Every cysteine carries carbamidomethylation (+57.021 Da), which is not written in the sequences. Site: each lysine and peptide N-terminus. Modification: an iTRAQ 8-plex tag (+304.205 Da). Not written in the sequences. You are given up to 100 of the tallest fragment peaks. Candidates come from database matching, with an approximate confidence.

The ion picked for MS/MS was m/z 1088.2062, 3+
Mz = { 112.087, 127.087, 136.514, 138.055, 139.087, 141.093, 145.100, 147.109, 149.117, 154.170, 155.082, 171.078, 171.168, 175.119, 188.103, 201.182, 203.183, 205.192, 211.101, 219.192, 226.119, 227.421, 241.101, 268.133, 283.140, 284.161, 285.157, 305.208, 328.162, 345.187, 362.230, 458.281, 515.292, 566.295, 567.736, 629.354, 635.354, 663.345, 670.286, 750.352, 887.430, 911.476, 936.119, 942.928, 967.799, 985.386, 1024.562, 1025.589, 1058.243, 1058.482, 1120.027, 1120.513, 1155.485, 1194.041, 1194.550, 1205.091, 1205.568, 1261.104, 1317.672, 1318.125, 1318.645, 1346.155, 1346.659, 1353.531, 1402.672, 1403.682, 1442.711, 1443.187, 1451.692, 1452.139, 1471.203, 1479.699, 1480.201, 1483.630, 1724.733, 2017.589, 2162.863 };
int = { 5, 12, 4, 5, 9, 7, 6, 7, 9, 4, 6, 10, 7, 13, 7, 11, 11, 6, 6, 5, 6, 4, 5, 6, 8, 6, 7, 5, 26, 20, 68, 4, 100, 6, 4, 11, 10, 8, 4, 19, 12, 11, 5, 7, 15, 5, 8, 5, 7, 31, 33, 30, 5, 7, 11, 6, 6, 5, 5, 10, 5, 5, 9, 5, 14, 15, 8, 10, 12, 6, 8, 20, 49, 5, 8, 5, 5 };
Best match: GPP(ox)GPQGLP(ox)GLAGAAGEP(ox)GRDGNP(ox)GSDGLP(ox)GR
How sure: 40%
Peak annotations:
y1 175.119
y3 345.187
y4 458.281
y5 515.292
y9 887.430
y11 1058.482
y15++ 750.352
y20++ 942.928
y24++ 1120.027
y26++ 1205.091
y29++ 1346.155
y30++ 1402.672
y31+++ 967.799
b1 362.230
b4 629.354
b7 911.476
b8 1024.562
y3-NH3 328.162
y12-H2O 1155.485
int GP-CO 127.087
int GP 155.082
int P(ox)G 171.078
int PQ 226.119
int GPQ 283.140
int GLP(ox) 284.161
int P(ox)GPQGL 566.295
imm(R-NH3) 112.087
y29++ iso1 1346.659

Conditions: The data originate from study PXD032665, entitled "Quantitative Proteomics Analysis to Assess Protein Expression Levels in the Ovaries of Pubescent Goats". The sample material stems from Capra hircus. Conditions of this sample: strain: Anhui white goat; material: ovary; itraq mix: prepubertal and pubertal ovaries. Proteins were proteolysed with trypsin. Data were collected on Q Exactive HF.